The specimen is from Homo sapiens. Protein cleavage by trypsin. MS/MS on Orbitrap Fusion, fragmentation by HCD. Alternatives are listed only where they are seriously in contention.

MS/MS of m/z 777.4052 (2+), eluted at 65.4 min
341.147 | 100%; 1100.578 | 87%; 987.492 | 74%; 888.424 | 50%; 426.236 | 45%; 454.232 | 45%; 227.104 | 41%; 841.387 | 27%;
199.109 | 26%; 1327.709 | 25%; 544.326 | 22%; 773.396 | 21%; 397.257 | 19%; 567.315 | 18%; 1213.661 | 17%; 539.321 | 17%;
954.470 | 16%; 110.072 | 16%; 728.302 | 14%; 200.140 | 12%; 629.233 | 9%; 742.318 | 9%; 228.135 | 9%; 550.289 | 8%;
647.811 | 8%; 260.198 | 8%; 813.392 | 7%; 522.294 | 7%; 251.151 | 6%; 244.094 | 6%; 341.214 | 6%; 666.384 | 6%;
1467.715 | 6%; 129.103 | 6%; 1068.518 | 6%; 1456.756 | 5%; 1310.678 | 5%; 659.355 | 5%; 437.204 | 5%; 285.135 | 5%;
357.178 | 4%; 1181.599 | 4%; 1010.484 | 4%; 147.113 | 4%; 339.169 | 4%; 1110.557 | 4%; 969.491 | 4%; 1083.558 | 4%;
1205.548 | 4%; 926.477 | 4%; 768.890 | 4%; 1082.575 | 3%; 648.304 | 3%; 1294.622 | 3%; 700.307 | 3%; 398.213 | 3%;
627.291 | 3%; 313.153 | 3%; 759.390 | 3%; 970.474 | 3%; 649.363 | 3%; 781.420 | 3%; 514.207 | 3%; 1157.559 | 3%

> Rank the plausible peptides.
{"PENILVDNDFHIK": 0.99}

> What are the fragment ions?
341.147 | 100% [b3]; 1100.578 | 87% [y9]; 987.492 | 74% [y8]; 888.424 | 50% [y7]; 426.236 | 45% [a4]; 454.232 | 45% [b4]; 227.104 | 41% [b2]; 841.387 | 27% [n/a];
199.109 | 26% [a2]; 1327.709 | 25% [y11]; 544.326 | 22% [y4]; 773.396 | 21% [y6]; 397.257 | 19% [y3]; 567.315 | 18% [b5]; 1213.661 | 17% [y10]; 539.321 | 17% [a5];
954.470 | 16% [n/a]; 110.072 | 16% [imm(H)]; 728.302 | 14% [n/a]; 200.140 | 12% [int NI-CO]; 629.233 | 9% [n/a]; 742.318 | 9% [n/a]; 228.135 | 9% [int NI]; 550.289 | 8% [b5-NH3];
647.811 | 8% [b11++]; 260.198 | 8% [y2]; 813.392 | 7% [n/a]; 522.294 | 7% [n/a]; 251.151 | 6% [int HI]; 244.094 | 6% [int EN]; 341.214 | 6% [n/a]; 666.384 | 6% [b6];
1467.715 | 6% [n/a]; 129.103 | 6% [y1-H2O]; 1068.518 | 6% [n/a]; 1456.756 | 5% [y12]; 1310.678 | 5% [y11-NH3]; 659.355 | 5% [y5]; 437.204 | 5% [b4-NH3]; 285.135 | 5% [int FH];
357.178 | 4% [int ENI]; 1181.599 | 4% [n/a]; 1010.484 | 4% [b9]; 147.113 | 4% [y1]; 339.169 | 4% [int ENI-H2O]; 1110.557 | 4% [n/a]; 969.491 | 4% [y8-H2O]; 1083.558 | 4% [y9-NH3];
1205.548 | 4% [n/a]; 926.477 | 4% [n/a]; 768.890 | 4% [prec-NH3++]; 1082.575 | 3% [y9-H2O]; 648.304 | 3% [n/a]; 1294.622 | 3% [b11]; 700.307 | 3% [n/a]; 398.213 | 3% [n/a];
627.291 | 3% [n/a]; 313.153 | 3% [a3]; 759.390 | 3% [n/a]; 970.474 | 3% [y8-NH3]; 649.363 | 3% [b6-NH3]; 781.420 | 3% [n/a]; 514.207 | 3% [int NDFH]; 1157.559 | 3% [b10]

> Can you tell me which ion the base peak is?
m/z 341.147 is identified as b3, representing the first 3 residues (PEN), charge 1+.

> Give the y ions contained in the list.
y1, y2, y3, y4, y5, y6, y7, y8, y9, y10, y11 and y12.

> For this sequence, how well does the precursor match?
Calculation gives m/z 777.4016, hence an error of +4.7 ppm.